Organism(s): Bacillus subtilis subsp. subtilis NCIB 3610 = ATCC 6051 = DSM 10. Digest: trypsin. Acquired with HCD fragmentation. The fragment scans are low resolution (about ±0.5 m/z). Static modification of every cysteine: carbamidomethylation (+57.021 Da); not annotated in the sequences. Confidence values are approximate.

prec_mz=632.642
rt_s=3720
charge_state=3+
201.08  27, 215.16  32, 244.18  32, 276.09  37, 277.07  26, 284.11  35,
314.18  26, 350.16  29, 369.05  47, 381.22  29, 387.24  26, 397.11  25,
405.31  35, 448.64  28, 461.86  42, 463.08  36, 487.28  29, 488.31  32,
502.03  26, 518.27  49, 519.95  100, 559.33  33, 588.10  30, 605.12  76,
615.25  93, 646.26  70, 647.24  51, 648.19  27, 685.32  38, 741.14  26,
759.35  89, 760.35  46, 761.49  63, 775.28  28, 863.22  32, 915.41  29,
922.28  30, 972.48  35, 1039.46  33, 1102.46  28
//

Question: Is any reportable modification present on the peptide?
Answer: Yes. Mods: oxidation on M10.

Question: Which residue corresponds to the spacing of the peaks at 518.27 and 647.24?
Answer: The difference is 128.97, which corresponds to glutamate (E), residue mass 129.04.

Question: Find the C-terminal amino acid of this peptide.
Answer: Threonine, written T.

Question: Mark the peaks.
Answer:
  276.09 y2
  397.11 b4-H2O
  405.31 y3
  461.86 y7²⁺
  518.27 y4
  647.24 y5
  648.19 y5+i
  685.32 y11²⁺
  741.14 y12²⁺
  775.28 y6
  922.28 y7

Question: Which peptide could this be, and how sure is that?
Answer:
* EGDILEAFVM[+15.9949]QEIERT (confident, 99%)

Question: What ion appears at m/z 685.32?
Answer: The signal at m/z 685.32 is annotated y11²⁺: the last 11 residues (EAFVMQEIERT), charge 2+.

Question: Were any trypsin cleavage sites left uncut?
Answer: The missed-cleavage count is 1, with no cut after R15.

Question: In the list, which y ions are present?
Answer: y2, y3, y4, y5, y6, y7, y11 and y12.